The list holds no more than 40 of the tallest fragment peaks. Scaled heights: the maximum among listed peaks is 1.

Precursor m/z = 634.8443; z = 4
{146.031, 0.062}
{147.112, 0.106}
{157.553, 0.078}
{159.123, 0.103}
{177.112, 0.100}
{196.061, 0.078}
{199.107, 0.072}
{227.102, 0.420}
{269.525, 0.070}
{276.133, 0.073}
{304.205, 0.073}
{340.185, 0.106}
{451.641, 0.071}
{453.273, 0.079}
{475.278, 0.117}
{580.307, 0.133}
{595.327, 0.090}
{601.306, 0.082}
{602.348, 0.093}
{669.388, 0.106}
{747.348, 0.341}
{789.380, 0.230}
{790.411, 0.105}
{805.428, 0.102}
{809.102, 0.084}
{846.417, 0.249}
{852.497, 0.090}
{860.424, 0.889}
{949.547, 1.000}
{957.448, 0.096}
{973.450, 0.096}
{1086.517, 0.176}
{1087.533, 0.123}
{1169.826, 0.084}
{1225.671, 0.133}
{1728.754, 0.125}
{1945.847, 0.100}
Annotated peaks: 147.112 y1, 602.348 y5, 852.497 y7, 949.547 y8, 475.278 y8++, 669.388 y11++, 789.380 b7, 860.424 b8, 1086.517 b10, 199.107 int PE-CO, 227.102 int PE, 276.133 int FQ, 340.185 int PEI, 453.273 int PEIL
Peptide: LGGERFEAPEILFQPHLINVEK (high)
Monoisotopic mass: 2535.3486 Da
Precursor mass error: -0.2 ppm
Share of listed intensity explained: 58%
Bond coverage: 8 of 21
Species: Caenorhabditis elegans
Observed mass: 2535.348 Da

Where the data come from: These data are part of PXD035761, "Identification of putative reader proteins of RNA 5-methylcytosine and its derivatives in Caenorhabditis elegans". Sample: Caenorhabditis elegans. RNA pulldown study to find proteins that read 5-methylcytosine (m5C) and its oxidised derivatives (hm5C, hm5Cm, f5C) in C. elegans. Biotinylated RNA baits carrying modified cytosines in single-strand, double-strand and loop contexts were incubated with whole-worm lysates from gravid adults, with beads-only and unmodified-C baits as controls, in biological triplicate. Digestion was done with trypsin. Spectra were acquired on Q Exactive. Fragment peaks have been charge-reduced to 1+ wherever their charge could be determined.